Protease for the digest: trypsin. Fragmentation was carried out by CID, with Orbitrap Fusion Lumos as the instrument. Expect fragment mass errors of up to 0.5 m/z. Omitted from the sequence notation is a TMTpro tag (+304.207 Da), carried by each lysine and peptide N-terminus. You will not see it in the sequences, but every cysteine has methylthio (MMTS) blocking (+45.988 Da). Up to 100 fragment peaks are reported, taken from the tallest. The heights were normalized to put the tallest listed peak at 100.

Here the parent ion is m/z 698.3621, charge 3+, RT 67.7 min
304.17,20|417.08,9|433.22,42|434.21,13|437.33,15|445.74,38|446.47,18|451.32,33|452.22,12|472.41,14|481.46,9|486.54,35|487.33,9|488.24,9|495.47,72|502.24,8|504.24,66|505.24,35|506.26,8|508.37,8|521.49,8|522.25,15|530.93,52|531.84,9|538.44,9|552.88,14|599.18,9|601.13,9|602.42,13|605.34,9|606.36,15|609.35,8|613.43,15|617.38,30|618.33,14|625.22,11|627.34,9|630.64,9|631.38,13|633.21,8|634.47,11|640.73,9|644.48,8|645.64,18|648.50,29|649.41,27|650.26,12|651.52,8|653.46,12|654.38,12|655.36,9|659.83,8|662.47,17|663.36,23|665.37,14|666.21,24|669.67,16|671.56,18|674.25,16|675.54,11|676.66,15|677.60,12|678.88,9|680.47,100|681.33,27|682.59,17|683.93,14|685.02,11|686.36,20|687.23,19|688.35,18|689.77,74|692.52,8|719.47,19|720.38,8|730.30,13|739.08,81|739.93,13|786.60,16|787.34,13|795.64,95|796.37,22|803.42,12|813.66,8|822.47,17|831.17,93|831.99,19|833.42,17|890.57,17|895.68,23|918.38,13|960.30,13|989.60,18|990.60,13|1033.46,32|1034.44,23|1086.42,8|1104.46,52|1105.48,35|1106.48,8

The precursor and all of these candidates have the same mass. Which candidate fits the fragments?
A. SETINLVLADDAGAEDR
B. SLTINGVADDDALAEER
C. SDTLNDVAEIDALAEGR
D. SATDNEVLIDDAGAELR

Answer: B
Matched fragment ions of the b and y series: 3 for A, 18 for B, 2 for C and 3 for D.

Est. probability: 0.99
Assigned peaks: 304.17 y2; 433.22 y3; 434.21 y3 iso1; 504.24 y4; 508.37 y9-H2O++; 530.93 b8++; 552.88 y10++; 602.42 y11++; 606.36 b3; 617.38 y5; 618.33 y5 iso1; 692.52 precursor-H2O+++; 719.47 b4; 720.38 b4 iso1; 739.08 b12++; 795.64 b13++; 803.42 y7; 831.17 b14++; 833.42 b5; 890.57 b6; 895.68 b15++; 918.38 y8; 989.60 b7; 990.60 b7 iso1; 1033.46 y9; 1034.44 y9 iso1; 1104.46 y10; 1105.48 y10 iso1